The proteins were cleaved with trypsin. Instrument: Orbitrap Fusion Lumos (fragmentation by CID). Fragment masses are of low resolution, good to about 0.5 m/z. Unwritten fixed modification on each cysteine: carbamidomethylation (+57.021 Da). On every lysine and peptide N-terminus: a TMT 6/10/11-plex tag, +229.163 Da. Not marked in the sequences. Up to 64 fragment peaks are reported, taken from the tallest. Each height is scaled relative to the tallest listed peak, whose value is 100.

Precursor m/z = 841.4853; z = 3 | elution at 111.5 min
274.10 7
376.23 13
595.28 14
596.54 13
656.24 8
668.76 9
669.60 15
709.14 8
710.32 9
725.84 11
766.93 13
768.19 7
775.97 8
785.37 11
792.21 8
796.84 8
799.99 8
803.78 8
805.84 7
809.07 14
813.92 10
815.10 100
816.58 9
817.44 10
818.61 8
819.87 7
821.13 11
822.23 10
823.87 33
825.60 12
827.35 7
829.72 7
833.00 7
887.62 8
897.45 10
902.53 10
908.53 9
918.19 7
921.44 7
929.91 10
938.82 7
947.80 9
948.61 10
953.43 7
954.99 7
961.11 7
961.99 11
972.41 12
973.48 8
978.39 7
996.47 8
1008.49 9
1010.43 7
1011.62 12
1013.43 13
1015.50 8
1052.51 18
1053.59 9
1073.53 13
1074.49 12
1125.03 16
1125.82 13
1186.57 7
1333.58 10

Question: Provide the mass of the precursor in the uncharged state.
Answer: It comes to 2521.434 Da, via (m/z − 1.00728) × 3.

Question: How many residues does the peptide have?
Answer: Number of residues: 20.

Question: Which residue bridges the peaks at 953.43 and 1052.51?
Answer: A residue mass of 99.07, that of valine (V), matches the observed gap of 99.08.

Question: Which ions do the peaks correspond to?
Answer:
  274.10 y2
  595.28 b9++
  656.24 b4
  668.76 b10++
  725.84 b11++
  766.93 b12-H2O++
  775.97 b12++
  785.37 y13++
  821.13 y14++
  897.45 b14++
  953.43 b7
  961.99 b15++
  972.41 y8
  973.48 y8 isotope
  1052.51 b8
  1053.59 b8 isotope
  1073.53 y9
  1125.03 b18++
  1186.57 y10
  1333.58 y11

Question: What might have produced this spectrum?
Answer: {"LVTLPEAVHFLTEIEVLDVR": "99%"}

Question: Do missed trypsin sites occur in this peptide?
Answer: No site was missed.